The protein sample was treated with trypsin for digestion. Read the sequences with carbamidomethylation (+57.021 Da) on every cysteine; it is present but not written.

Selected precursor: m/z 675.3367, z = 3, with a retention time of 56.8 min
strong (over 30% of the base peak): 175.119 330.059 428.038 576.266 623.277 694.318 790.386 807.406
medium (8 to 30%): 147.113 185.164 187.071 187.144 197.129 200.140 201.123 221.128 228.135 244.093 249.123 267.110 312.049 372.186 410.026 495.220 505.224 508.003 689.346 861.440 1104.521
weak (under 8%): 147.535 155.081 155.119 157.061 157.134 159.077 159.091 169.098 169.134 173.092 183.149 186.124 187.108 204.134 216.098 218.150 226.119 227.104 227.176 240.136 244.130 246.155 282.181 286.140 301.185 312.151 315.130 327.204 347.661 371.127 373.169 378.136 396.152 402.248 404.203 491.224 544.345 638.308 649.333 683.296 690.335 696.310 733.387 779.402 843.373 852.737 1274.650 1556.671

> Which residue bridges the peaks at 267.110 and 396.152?
The spacing of 129.042 matches glutamate (E), whose residue mass is 129.043.

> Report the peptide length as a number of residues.
It has 19 residues.

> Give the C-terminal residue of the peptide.
Residue: lysine (K).

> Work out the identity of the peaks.
147.113 -> y1+, 155.081 -> internal-AT-H2O, 159.077 -> internal-DA-CO, 173.092 -> internal-AT, 187.071 -> internal-DA, 200.140 -> internal-VQ-CO, 216.098 -> internal-DQ-CO, 227.176 -> internal-LL, 228.135 -> internal-VQ, 244.093 -> internal-DQ, 244.130 -> y2-H2O+, 267.110 -> b2+, 286.140 -> internal-LGD, 315.130 -> internal-ADQ, 347.661 -> b6++, 372.186 -> y3-H2O+, 373.169 -> y3-NH3+, 378.136 -> b3-H2O+, 396.152 -> b3+, 404.203 -> b7++, 495.220 -> b4+, 505.224 -> y4+, 576.266 -> y5+, 623.277 -> b5+, 689.346 -> y6+, 694.318 -> b6+, 779.402 -> a7+, 790.386 -> y7+, 807.406 -> b7+, 861.440 -> y8+, 1104.521 -> y11+

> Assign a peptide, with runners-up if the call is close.
HEEVQALLGDAATIADQDK
Probability: 99%

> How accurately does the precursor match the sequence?
Calculation gives m/z 675.3359, hence an error of +1.2 ppm.

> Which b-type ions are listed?
b2, b3, b4, b5, b6 and b7.

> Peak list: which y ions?
y1, y4, y5, y6, y7, y8 and y11.